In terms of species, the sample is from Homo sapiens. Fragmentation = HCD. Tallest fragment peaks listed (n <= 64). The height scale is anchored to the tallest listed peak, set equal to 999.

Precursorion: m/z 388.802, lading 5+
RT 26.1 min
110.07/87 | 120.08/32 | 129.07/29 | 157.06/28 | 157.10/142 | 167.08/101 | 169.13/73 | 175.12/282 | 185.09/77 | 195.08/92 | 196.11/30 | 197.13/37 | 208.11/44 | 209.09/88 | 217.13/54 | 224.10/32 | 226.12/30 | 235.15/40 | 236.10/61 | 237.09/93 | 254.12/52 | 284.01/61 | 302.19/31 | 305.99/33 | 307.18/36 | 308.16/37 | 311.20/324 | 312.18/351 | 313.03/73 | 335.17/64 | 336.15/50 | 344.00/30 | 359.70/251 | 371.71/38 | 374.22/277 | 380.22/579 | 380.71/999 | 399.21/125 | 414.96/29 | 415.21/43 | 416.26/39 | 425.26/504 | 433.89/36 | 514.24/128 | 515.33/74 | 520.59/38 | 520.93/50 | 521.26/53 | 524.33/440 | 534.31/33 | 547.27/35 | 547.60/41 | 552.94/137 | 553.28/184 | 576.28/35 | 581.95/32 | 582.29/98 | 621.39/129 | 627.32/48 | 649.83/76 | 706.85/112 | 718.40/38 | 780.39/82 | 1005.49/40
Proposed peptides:
- VPSPFNHRPGSHLDSHR [99%]
Mods: none | Formula: C84H126N30O24 | Calculated mass: 1938.9561 Da | Explained intensity: 27% | Protein match: Drebrin (DBN1, Q16643) | Residues: 310-326 | Protein's organism: Homo sapiens | Order not shown by the fragments: V1-P2, H7-R8, P9-H12
Fragment matches:
* 110.07 = imm. H
* 120.08 = imm. F
* 169.13 = a2+
* 175.12 = y1+
* 197.13 = b2+
* 312.18 = y2+
* 399.21 = y3+
* 514.24 = y4+
* 520.59 = y13+++
* 520.93 = y13+++ iso1
* 521.26 = y13+++ iso2
* 552.94 = y14+++
* 553.28 = y14+++ iso1
* 581.95 = y15+++
* 627.32 = y5+
* 649.83 = y11++
* 706.85 = y12++
* 780.39 = y13++
* 1005.49 = y9+